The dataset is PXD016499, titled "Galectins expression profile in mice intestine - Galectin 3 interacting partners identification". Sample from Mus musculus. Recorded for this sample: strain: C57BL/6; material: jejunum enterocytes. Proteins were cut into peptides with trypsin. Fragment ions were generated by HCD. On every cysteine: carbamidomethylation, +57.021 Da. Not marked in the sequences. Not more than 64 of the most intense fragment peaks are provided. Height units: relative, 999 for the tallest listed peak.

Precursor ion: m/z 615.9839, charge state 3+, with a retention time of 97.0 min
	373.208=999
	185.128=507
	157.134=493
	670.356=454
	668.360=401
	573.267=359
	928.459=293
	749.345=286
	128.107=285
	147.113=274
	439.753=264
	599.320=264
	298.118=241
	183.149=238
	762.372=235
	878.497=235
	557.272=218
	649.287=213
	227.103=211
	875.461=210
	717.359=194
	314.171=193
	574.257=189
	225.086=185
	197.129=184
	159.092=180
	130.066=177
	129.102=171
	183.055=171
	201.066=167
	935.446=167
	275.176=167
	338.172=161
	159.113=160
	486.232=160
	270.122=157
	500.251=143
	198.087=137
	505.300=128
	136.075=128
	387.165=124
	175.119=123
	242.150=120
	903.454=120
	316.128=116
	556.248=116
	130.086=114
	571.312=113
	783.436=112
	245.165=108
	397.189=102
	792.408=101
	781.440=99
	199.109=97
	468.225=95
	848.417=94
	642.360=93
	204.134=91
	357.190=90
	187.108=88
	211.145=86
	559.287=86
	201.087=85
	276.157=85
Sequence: LAEWVAIQSVSAW[Dioxidation]PEK (35%)
Neutral mass: 1844.930 Da
Matched peaks:
373.208 y3
185.128 b2
157.134 a2
670.356 b6
573.267 y4-H2O
749.345 y6
147.113 y1
599.320 b5
298.118 int. EW-H2O
227.103 int. PE
314.171 b3
574.257 y4-NH3
159.092 W immonium
130.066 y2-NH3 2+
129.102 y1-H2O
935.446 y8
486.232 int. AEWV
500.251 b4
387.165 int. AEW
242.150 int. IQ
316.128 int. EW
130.086 y1-NH3
783.436 b7
199.109 int. PE-CO
468.225 y8 2+
848.417 y7
642.360 a6
357.190 int. WVA
187.108 y3 2+
201.087 int. AE
276.157 y2